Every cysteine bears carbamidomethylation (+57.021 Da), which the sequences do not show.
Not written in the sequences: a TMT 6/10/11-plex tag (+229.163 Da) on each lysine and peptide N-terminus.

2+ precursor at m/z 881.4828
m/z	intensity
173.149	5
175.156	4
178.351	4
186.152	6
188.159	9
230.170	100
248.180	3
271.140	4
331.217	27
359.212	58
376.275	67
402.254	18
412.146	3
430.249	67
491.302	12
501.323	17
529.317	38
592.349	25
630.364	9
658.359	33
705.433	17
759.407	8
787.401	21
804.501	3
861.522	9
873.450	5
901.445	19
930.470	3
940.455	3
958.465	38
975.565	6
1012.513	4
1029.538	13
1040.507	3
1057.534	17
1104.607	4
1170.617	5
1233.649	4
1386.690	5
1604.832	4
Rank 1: EAVEENGVITDK
Reliability: 0.99
Modifications: only the fixed ones | Elemental formula: C70[13C]8H130N16[15N]2O27 | Calculated monoisotopic mass: 1760.9562 Da | Matched intensity: 94% | Backbone bonds with an ion: 11 of 11 | Protein match: Lymphokine-activated killer T-cell-originated protein kinase (PBK, Q96KB5) | Position in protein: 216-227 | Organism: Homo sapiens | Measured neutral mass: 1760.951 Da
Explained peaks: y1 (376.275), y2 (491.302), y3 (592.349), y4 (705.433), y5 (804.501), y6 (861.522), y7 (975.565), y8 (1104.607), y9 (1233.649), b1 (359.212), b2 (430.249), b3 (529.317), b4 (658.359), b5 (787.401), b6 (901.445), b7 (958.465), b8 (1057.534), b9 (1170.617), b11 (1386.690), b7-18 (940.455), b8-17 (1040.507), a1 (331.217), a2 (402.254), a3 (501.323), a4 (630.364), a5 (759.407), a6 (873.450), a7 (930.470), a8 (1029.538), int. NGV (271.140), intact tag (230.170)

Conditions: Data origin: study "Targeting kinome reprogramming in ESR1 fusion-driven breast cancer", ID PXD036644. Species listed for the study: Homo sapiens and Mus musculus. Experimental condition: material: patient-derived xenograft tumor; clinical group: ER-positive breast cancer; fraction: 05. Protein cleavage by trypsin. The instrument was LTQ Orbitrap, and the fragmentation method was HCD.